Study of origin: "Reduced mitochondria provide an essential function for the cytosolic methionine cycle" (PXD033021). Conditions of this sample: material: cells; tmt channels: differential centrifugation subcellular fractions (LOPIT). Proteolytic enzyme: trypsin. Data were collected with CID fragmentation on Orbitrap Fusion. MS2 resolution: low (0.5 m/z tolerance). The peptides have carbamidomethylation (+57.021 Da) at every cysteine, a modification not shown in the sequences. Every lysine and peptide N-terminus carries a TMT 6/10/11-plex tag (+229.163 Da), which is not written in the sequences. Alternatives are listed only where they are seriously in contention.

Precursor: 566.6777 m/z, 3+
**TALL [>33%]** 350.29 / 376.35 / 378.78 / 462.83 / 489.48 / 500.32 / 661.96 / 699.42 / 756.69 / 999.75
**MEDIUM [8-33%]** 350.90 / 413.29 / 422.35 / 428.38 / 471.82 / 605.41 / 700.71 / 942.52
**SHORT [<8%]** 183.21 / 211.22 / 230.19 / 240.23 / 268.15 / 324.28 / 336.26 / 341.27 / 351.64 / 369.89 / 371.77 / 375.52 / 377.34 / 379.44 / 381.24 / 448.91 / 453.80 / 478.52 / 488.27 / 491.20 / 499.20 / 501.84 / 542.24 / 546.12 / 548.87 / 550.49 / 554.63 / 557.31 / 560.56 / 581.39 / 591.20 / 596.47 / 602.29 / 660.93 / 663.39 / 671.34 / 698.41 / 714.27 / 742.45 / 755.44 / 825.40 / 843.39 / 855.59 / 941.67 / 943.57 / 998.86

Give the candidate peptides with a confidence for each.
SPQEATVGPILK
Certainty: almost certain

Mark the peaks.
350.29 y4²⁺
376.35 y1
377.34 y1 isotope
378.78 y5²⁺
413.29 b6-H2O²⁺
422.35 b6²⁺
428.38 y6²⁺
462.83 b7-H2O²⁺
471.82 b7²⁺
489.48 y2
500.32 b8²⁺
548.87 b9²⁺
605.41 b10²⁺
661.96 b11²⁺
671.34 b4
699.42 y4
742.45 b5
756.69 y5
843.39 b6
942.52 b7
943.57 b7 isotope
999.75 b8

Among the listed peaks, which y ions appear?
y1, y2, y4, y5 and y6.